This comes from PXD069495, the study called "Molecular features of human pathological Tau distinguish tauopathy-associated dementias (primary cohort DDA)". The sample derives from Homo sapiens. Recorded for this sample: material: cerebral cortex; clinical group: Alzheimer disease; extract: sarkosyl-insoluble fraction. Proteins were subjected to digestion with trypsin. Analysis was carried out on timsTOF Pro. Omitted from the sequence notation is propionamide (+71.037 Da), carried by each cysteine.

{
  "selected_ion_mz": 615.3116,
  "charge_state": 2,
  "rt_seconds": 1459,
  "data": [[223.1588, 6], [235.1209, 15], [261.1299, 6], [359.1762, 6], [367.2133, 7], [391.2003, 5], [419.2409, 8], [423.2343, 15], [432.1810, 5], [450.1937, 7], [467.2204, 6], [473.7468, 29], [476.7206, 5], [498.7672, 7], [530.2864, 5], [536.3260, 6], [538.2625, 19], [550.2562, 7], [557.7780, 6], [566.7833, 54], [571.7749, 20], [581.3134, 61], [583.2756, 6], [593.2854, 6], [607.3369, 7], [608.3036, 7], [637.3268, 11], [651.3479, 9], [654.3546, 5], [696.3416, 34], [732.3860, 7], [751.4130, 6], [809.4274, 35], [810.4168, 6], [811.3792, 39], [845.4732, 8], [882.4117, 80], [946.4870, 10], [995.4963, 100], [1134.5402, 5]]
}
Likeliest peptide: PHLACVAYER
Confidence: very high, 99%
Next best: none close
Modifications: only the fixed ones
Elemental formula: C54H84N16O15S
Monoisotopic mass: 1228.6023 Da
Explained intensity: 52%
Backbone bonds with an ion: 7 of 9
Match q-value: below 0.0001
Peptide ends: one end was not made by the enzyme
Residues whose order the peaks leave open: Y8-R10
Ion assignments: {"467.2204": "y3", "538.2625": "y4", "637.3268": "y5", "811.3792": "y6", "882.4117": "y7", "995.4963": "y8", "566.7833": "y9²⁺", "235.1209": "b2", "419.2409": "b4", "593.2854": "b5", "450.1937": "y3-NH3", "557.7780": "y9-H2O²⁺", "359.1762": "internal LAC"}